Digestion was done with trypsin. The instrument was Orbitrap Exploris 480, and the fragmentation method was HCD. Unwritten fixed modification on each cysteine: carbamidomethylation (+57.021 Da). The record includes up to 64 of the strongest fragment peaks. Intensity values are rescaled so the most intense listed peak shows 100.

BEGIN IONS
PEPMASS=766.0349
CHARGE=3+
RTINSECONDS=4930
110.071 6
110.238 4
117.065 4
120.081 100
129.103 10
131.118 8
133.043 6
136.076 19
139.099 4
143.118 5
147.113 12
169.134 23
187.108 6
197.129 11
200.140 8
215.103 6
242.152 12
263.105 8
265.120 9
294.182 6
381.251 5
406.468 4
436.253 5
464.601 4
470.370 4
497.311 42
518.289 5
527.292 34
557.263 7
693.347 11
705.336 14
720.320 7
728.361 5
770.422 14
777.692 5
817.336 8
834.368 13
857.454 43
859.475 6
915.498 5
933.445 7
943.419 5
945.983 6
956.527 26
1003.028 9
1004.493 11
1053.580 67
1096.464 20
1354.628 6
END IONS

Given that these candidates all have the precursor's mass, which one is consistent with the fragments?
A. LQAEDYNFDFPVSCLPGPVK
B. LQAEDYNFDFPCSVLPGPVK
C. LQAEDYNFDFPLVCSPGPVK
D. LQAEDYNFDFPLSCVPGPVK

The answer is LQAEDYNFDFPVSCLPGPVK, option A. b and y ions with a match: 12 for A, 10 for B, 10 for C and 10 for D.

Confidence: 0.99
Ion assignments:
147.113  y1
497.311  y5
770.422  y7
857.454  y8
956.527  y9
1053.580  y10
527.292  y10++
242.152  b2
557.263  b5
720.320  b6
834.368  b7
1096.464  b9
129.103  y1-H2O
518.289  y10-H2O++
817.336  b7-NH3
169.134  int(PV-CO)
187.108  int(VS)
197.129  int(PV)
263.105  int(FD)
120.081  immonium F
133.043  immonium C(cam)
136.076  immonium Y